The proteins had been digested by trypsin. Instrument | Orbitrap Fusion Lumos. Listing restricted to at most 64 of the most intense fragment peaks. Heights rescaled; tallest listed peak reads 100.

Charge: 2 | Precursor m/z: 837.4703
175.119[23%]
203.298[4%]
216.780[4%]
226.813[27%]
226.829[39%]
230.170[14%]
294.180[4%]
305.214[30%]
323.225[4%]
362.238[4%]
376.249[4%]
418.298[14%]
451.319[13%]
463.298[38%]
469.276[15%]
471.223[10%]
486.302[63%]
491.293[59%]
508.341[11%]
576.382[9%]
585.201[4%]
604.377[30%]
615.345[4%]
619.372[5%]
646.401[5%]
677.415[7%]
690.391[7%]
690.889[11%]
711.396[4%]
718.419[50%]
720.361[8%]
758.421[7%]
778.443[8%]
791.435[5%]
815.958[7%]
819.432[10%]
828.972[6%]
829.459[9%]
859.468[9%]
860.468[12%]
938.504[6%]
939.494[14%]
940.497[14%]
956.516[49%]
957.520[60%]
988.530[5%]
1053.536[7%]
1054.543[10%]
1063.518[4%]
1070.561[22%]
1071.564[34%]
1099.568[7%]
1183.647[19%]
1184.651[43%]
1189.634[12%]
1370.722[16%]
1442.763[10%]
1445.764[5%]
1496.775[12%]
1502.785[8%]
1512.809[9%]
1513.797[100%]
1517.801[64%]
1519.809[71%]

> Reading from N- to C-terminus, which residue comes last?
The residue is arginine (R).

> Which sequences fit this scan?
* [+304.2071]-WINPPFEPTIR 0.99

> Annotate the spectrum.
175.12  y1
486.30  y4
615.35  y5
859.47  y7
956.52  y8
1070.56  y9
1183.65  y10
491.29  b1
604.38  b2
718.42  b3
469.28  y4-NH3
938.50  y8-H2O
939.49  y8-NH3
1053.54  y9-NH3
463.30  a1
576.38  a2
471.22  internal PPFE
305.21  intact tag
940.50  y8-NH3 M+1

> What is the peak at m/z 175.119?
That peak, m/z 175.119, is y1: the last residue (R), charge 1+.

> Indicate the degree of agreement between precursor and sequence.
The m/z calculates to 837.4704, so the error is -0.1 ppm.